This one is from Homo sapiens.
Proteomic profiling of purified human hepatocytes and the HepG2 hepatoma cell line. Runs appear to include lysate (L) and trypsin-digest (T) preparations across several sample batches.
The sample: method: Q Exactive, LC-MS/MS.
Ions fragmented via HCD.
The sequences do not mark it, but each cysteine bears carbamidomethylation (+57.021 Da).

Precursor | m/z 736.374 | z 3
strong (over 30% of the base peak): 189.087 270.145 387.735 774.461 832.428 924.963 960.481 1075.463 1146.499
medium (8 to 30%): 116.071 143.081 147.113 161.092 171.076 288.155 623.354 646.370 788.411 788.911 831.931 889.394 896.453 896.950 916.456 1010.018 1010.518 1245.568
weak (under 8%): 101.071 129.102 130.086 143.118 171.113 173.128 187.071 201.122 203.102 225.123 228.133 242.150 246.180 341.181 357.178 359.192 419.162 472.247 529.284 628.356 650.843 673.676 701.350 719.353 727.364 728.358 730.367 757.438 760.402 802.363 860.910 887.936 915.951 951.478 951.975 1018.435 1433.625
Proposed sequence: STVAGESGSADTVRDPRGFAVK 90%
Modified residues: none
Monoisotopic mass: 2206.0978 Da
Protein match: Catalase (CAT, P04040)
Location: 114-135
Taxon: Homo sapiens
Stretches of unproven order: S1-T2, G8-D11, T12-D15, P16-A20
Interpreted peaks: {"129.102": "y1-H2O", "130.086": "y1-NH3", "143.118": "VA-CO internal", "147.113": "y1", "161.092": "a2", "171.076": "b2-H2O", "171.113": "VA internal", "173.128": "TV-CO internal", "187.071": "GE internal", "189.087": "b2", "201.122": "TV internal", "228.133": "VAG internal", "246.180": "y2", "270.145": "b3-H2O", "288.155": "b3", "341.181": "b4-H2O", "357.178": "VAGE internal", "359.192": "b4", "387.735": "y7++", "472.247": "DTVR internal", "529.284": "PRGFA internal", "623.354": "y11++", "628.356": "PRGFAV internal", "673.676": "y20+++", "730.367": "parent-H2O+++", "757.438": "y7-NH3", "774.461": "y7", "788.411": "y15++", "788.911": "y15++ isotope", "831.931": "y16++", "832.428": "y16++ isotope", "887.936": "y17-NH3++", "896.453": "y17++", "896.950": "y17++ isotope", "915.951": "y18-H2O++", "916.456": "y18-NH3++", "924.963": "y18++", "951.478": "y19-H2O++", "951.975": "y19-NH3++", "960.481": "y19++", "1010.018": "y20++", "1010.518": "y20++ isotope"}